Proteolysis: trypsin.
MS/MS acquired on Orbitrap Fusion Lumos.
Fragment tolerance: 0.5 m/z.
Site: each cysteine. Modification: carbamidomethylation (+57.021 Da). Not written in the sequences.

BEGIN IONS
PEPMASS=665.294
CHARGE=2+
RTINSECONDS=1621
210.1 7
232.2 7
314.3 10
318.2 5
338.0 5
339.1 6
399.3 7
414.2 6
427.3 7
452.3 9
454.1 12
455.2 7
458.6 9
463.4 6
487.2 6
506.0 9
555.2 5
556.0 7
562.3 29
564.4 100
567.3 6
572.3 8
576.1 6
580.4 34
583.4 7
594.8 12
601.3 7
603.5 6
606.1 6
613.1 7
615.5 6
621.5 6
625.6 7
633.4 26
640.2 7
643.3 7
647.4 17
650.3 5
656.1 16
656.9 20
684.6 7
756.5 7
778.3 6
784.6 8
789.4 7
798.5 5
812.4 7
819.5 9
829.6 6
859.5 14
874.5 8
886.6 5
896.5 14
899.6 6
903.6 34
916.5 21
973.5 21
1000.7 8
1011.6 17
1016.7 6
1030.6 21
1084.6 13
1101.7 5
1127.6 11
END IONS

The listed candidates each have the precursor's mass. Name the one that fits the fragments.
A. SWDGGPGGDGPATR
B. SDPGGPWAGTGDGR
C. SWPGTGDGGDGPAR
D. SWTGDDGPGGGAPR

B fits best.

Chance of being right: 99%
Explained peaks: y2 = 232.2; b5 = 414.2; y6 = 562.3; y12++ = 564.4; y7 = 633.4; y8 = 819.5; y9-NH3 = 899.6; y9 = 916.5; y10 = 973.5; y11 = 1030.6; y12 = 1127.6